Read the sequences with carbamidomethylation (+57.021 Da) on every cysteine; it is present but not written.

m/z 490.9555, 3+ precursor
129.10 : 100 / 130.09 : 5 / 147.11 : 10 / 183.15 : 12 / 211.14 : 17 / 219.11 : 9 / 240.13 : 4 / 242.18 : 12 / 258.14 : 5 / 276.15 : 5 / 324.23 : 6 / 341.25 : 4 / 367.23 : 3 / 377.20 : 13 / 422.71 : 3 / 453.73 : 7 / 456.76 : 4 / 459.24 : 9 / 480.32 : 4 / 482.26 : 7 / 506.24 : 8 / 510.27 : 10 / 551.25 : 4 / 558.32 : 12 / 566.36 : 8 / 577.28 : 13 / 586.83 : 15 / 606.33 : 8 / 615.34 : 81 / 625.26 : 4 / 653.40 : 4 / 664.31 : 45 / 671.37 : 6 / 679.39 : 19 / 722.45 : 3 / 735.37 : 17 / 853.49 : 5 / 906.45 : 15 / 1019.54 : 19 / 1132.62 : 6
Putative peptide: IKPLLK[+114.0429]SAETEK [99%]
Calculated monoisotopic mass: 1469.8453 Da; Precursor mass error: -0.5 ppm; Bonds covered: 11 of 11; Neutral mass: 1469.845 Da
Peak annotations:
129.10 → y1-18
130.09 → y1-17
147.11 → y1
183.15 → int(PL-28)
211.14 → int(PL)
242.18 → b2
258.14 → y2-18
276.15 → y2
324.23 → int(PLL)
377.20 → y3
453.73 → y7^2
506.24 → y4
510.27 → y8^2
566.36 → int(PLLK[+114.0429])
577.28 → y5
606.33 → y10-18^2
615.34 → y10^2
653.40 → int(PLLK[+114.0429]S)
664.31 → y6
679.39 → y11^2
906.45 → y7
1019.54 → y8
1132.62 → y9

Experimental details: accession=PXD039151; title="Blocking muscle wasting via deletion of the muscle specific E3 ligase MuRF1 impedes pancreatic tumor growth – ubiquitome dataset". Species of origin: Mus musculus. Sample conditions: material: tibialis anterior muscle (pooled); extract: diGly (K-ε-GG) ubiquitin remnant peptide enrichment. Proteolytic enzyme: trypsin. Acquisition details: instrument Orbitrap Fusion Lumos, fragmentation HCD.